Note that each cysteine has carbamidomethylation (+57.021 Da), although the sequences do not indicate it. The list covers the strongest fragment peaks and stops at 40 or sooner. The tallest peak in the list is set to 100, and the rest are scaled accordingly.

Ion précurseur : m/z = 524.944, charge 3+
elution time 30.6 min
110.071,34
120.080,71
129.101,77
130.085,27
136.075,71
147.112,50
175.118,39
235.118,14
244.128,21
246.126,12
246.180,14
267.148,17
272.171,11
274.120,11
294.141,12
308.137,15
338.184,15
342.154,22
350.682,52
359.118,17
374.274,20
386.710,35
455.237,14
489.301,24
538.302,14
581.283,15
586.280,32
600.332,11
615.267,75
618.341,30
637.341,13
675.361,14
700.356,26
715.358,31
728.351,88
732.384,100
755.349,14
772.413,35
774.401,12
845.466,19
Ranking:
  FGHLCLLNEDKVK, 99%
Modifications: only the fixed ones | Molecular formula: C70H113N19O20S | Calculated mass: 1571.8130 Da | Matched intensity: 66% | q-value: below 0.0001 | Neutral mass: 1571.810 Da | Order taken from the database: F1-H3
What each peak is: 110.071: imm. H; 120.080: imm. F; 129.101: y1-H2O; 130.085: y1-NH3; 147.112: y1; 244.128: int. DK; 246.126: int. LC-CO; 246.180: y2; 274.120: int. LC; 308.137: b5 2+; 342.154: b3; 359.118: int. NED; 374.274: y3; 455.237: b4; 489.301: y4; 600.332: y5-H2O; 615.267: b5; 618.341: y5; 700.356: a6; 715.358: y6-NH3; 728.351: b6; 732.384: y6; 845.466: y7

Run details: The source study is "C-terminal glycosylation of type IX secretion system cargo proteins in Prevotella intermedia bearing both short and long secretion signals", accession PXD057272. The biological material was derived from Prevotella intermedia ATCC 25611 = DSM 20706. Digested with trypsin. Data acquired on Orbitrap Fusion Lumos.